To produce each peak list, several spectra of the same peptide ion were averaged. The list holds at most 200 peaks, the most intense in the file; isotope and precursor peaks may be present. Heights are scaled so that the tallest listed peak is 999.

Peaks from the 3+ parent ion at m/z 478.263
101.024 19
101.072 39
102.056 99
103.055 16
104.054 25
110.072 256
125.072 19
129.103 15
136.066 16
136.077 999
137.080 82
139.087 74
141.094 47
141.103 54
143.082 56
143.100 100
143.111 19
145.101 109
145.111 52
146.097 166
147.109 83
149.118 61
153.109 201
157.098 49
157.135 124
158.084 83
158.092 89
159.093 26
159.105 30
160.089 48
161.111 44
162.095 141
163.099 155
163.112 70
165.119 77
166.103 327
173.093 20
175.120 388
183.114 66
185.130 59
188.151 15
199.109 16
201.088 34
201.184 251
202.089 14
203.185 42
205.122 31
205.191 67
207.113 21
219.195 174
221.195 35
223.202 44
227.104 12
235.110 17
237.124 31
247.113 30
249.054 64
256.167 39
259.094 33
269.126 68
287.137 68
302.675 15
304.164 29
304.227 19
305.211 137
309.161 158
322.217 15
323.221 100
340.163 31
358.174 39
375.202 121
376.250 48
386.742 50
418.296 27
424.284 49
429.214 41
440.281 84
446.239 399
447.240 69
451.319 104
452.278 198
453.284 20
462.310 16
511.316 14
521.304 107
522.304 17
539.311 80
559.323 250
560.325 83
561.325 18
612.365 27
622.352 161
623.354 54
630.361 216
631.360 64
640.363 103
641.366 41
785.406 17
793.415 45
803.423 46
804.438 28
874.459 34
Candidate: (+304.21)-FSTYAIAAER (confidence 0.99)
Mods: an iTRAQ 8-plex tag on the N-terminus; Elemental formula: C58[13C]7H101N16[15N]O19; Matched intensity: 53%; Cleavages seen: 9 of 9; Order not shown by the fragments: none
Peaks accounted for: 136.08 imm. Y, 446.24 y4, 175.12 y1, 559.32 y5, 630.36 y6, 452.28 b1, 622.35 b3-18, 305.21 cleaved tag, 157.14 int AI-28, 375.20 y3, 521.30 b2-18, 640.36 b3, 102.06 imm. E, 158.09 y1-17, 560.33 y5 isotope, 137.08 imm. Y isotope, 539.31 b2, 447.24 y4 isotope, 287.14 y2-17, 631.36 y6 isotope, 185.13 int AI, 143.08 int AA, 623.35 b3-18 isotope, 424.28 a1, 803.42 b4, 793.42 y7, 641.37 b3 isotope, 429.21 y4-17, 358.17 y3-17, 256.17 int AIA, 874.46 b5, 201.09 int AE, 304.16 y2, 804.44 b4 isotope, 612.37 a3, 159.09 y1-17 isotope, 207.11 int YA-28, 173.09 int AE-28, 453.28 b1 isotope, 561.33 y5 2nd isotope, 522.30 b2-18 isotope, 785.41 b4-18, 235.11 int YA, 511.32 a2

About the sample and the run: Sample source (organism): Escherichia coli. Fragment ions were generated by HCD.